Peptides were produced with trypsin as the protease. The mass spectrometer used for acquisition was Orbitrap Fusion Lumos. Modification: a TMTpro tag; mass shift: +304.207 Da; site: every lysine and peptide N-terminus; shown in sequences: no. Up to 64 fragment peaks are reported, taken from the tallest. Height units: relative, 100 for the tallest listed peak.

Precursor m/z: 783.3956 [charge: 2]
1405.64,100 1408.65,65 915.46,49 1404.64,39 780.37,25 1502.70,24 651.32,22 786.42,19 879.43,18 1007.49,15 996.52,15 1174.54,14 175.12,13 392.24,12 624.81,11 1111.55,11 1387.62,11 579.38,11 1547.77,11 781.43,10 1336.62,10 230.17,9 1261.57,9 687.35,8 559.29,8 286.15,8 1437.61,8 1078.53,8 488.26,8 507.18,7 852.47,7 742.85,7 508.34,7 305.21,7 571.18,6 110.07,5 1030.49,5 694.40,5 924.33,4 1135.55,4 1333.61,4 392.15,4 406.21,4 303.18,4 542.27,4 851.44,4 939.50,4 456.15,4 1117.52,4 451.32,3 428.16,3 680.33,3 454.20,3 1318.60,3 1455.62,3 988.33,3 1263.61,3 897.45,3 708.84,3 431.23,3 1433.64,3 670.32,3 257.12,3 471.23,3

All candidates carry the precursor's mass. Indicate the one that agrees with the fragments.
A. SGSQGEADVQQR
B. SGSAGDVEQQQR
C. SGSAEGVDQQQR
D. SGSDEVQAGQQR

D = SGSDEVQAGQQR.

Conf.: high
Annotation: 175.12 y1, 257.12 internal QAG, 286.15 y2-NH3, 303.18 y2, 305.21 cleaved tag, 392.24 b1, 431.23 y3, 471.23 y4-NH3, 488.26 y4, 542.27 y5-NH3, 559.29 y5, 651.32 b4, 670.32 y6-NH3, 687.35 y6, 780.37 b5, 786.42 y7, 851.44 a6, 879.43 b6, 897.45 y8-H2O, 915.46 y8, 1007.49 b7, 1030.49 y9, 1078.53 b8, 1117.52 y10, 1135.55 b9, 1174.54 y11, 1263.61 b10